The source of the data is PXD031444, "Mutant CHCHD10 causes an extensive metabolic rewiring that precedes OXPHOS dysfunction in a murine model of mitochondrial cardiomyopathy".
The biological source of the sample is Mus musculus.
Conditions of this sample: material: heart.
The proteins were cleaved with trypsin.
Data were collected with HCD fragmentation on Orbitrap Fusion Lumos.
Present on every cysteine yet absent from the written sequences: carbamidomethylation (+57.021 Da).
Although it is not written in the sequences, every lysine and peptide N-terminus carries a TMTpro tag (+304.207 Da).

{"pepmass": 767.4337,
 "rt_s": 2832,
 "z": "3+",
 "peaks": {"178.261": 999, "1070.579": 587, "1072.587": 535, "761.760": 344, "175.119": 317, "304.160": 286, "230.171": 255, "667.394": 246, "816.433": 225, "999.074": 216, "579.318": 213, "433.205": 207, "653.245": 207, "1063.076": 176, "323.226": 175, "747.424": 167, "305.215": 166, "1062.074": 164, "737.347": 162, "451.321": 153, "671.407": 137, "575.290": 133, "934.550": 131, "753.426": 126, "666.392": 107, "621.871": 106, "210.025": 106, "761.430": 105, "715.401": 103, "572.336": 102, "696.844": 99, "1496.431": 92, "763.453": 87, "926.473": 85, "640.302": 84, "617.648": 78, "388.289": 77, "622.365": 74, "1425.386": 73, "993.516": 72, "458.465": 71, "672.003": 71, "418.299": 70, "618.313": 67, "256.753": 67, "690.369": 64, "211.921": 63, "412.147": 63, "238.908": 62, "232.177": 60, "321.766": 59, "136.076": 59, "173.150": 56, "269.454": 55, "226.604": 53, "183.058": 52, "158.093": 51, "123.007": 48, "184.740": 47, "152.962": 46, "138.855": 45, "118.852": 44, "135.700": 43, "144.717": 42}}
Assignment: KFSGDVVLAARDEER, 0.99
Molecular formula: C88[13C]14H168N24[15N]4O31
Calculated monoisotopic mass: 2299.2781 Da
Share of listed intensity explained: 26%
Bond coverage: 6 of 14
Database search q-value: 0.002
Assignments:
158.093 → y1-NH3
175.119 → y1
304.160 → y2
305.215 → tag ion
433.205 → y3
572.336 → b5 2+
579.318 → y10 2+
621.871 → b6 2+
671.407 → b7 2+
761.430 → prec-H2O 3+
761.760 → prec-NH3 3+
934.550 → b12 2+
999.074 → b13 2+